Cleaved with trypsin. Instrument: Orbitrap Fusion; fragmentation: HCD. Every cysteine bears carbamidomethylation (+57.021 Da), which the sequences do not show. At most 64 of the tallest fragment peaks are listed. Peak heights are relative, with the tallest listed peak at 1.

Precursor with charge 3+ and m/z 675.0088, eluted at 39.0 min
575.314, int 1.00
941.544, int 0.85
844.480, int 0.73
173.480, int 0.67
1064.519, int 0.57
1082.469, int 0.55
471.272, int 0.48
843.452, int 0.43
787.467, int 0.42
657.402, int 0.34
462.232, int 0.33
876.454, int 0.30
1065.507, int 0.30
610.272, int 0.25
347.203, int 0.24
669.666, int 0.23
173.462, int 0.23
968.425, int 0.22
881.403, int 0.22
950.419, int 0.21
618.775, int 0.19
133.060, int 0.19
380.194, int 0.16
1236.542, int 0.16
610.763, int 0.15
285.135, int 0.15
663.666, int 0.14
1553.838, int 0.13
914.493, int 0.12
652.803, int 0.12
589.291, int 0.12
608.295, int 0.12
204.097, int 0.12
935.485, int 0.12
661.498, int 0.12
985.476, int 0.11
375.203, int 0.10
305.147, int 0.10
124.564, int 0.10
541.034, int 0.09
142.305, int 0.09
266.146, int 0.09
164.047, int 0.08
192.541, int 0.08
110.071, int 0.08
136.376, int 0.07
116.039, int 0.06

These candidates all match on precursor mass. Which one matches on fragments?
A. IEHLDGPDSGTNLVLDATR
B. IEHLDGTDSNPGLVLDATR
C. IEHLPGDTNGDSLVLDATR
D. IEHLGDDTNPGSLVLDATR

It's B: IEHLDGTDSNPGLVLDATR. Looking at matched b and y ions, we get 8 for A, 14 for B, 7 for C and 8 for D.

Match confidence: confident, 99%
Fragment annotation:
  575.314 y_5
  941.544 y_9
  844.480 y_8
  1082.469 b_10
  471.272 y_9^2
  787.467 y_7
  462.232 y_4
  610.272 b_12-NH3^2
  347.203 y_3
  968.425 b_9
  881.403 b_8
  950.419 b_9-H2O
  618.775 b_12^2
  380.194 b_3
  1236.542 b_12
  608.295 b_5
  110.071 imm(H)